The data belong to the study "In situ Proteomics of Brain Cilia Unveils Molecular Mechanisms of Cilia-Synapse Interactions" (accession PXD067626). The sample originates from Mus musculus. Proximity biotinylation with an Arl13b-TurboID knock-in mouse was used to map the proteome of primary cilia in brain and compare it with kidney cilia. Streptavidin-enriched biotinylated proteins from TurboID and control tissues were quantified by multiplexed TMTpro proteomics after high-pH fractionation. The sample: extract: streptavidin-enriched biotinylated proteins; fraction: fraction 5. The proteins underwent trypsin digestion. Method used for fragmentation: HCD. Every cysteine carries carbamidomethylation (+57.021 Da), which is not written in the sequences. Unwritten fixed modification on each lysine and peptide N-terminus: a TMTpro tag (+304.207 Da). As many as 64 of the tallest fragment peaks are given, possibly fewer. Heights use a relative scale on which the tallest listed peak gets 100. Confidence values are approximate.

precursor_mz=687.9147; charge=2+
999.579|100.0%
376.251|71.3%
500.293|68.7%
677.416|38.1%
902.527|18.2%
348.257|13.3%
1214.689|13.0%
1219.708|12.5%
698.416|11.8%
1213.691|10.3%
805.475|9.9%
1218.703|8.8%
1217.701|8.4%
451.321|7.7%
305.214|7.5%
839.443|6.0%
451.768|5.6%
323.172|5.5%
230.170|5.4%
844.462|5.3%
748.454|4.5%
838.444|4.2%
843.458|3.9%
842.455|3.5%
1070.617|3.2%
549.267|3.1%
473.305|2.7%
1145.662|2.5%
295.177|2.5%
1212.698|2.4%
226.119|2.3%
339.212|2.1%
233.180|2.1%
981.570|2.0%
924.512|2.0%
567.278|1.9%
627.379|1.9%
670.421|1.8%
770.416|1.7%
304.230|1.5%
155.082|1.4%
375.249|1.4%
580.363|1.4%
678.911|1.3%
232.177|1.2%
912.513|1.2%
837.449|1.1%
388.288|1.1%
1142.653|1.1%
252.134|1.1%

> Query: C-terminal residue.
Lysine, i.e. K.

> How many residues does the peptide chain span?
The peptide is 8 residues long.

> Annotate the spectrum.
155.082 internal-PG
226.119 internal-PGA
252.134 internal-PPG
305.214 whole tag
323.172 internal-PPGA
348.257 a1
376.251 b1
451.321 y1
451.768 y6++
473.305 b2
500.293 y7++
549.267 internal-PPGAPE
580.363 y2
627.379 b4
670.421 a5
677.416 y3
678.911 prec-H2O++
698.416 b5
748.454 y4
805.475 y5
902.527 y6
924.512 b7
981.570 y7-H2O
999.579 y7

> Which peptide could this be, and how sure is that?
APPGAPEK
Assignment confidence: 99%

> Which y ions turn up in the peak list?
y1, y2, y3, y4, y5, y6 and y7.

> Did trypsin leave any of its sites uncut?
No.